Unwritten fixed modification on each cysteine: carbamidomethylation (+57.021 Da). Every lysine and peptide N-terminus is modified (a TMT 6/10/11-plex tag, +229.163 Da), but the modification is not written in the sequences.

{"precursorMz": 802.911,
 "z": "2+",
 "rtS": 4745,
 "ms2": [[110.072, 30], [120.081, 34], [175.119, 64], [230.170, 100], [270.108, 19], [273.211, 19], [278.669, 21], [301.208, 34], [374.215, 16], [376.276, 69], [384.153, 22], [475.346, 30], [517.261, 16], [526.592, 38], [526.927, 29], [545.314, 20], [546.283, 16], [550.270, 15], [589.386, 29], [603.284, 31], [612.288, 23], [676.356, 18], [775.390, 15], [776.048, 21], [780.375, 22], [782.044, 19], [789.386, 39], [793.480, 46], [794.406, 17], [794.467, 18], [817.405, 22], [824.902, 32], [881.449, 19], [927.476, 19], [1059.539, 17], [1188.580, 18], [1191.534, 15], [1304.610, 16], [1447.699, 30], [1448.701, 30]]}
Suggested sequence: ALNCEIEELER
Conf.: confident, 99%
Other candidates: none
From protein: Structural maintenance of chromosomes protein 2 (Smc2, Q8CG48); Species: Mus musculus
Annotation: y1 (175.119), y4 (546.283), y9 (1191.534), y10 (1304.610), b1 (301.208), b5 (817.405), b7 (1059.539), b8 (1188.580), a1 (273.211), parent-NH3^2 (794.406), intact tag (230.170)

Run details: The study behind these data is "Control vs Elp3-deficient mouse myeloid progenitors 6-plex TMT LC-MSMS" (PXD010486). Organism(s): Mus musculus. The sample: material: bone marrow myeloid progenitor cells (Lineage- Sca1- Kit+); genotypes mixed: control (Elp3 floxed) and Elp3-deficient (Elp3 floxed vav-iCre), 3 each. The protein sample was treated with trypsin for digestion. These spectra were measured on Q Exactive.